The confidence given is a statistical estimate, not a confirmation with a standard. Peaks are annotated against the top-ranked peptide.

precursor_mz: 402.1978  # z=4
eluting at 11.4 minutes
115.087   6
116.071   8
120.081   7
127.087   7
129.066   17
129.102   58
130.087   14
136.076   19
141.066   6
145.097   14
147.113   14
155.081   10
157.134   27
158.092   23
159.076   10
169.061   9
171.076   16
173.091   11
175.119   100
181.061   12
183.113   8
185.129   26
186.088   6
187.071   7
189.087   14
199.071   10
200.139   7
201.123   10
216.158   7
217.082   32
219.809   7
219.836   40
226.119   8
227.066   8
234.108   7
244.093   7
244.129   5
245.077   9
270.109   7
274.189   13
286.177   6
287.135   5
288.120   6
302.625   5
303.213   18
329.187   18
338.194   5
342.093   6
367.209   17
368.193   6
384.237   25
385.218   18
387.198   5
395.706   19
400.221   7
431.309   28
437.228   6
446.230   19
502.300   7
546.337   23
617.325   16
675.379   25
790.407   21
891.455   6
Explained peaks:
y1+	175.12
y2+	303.21
y3+	431.31
y3++	216.16
y4+	546.34
y5+	675.38
y5++	338.19
y6+	790.41
y6++	395.71
y7+	891.46
y7++	446.23
b2+	185.13
b3+	286.18
y1-NH3+	158.09
y5-H2O++	329.19
y6-NH3++	387.20
y7-H2O++	437.23
a2+	157.13
int. AT-CO	145.10
int. AT-H2O	155.08
int. DA-CO	159.08
int. AT	173.09
int. DA	187.07
int. TD-CO	189.09
int. TD-H2O	199.07
int. TD	217.08
int. DE-H2O	227.07
int. DQ	244.09
int. DK	244.13
int. DE	245.08
int. ATD-H2O	270.11
int. ATD	288.12
Top hit: LATDQDATDEDKKR
ID confidence: high, 99%
PTMs: none | Calculated monoisotopic mass: 1604.7642 Da | Precursor error: -1.3 ppm | Taxon: Plasmodium falciparum | Observed mass: 1604.762 Da | Order taken from the database: L1-A2, D4-A7

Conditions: The material is from Plasmodium falciparum 3D7. The proteins underwent trypsin digestion. Setup: Q Exactive HF, HCD.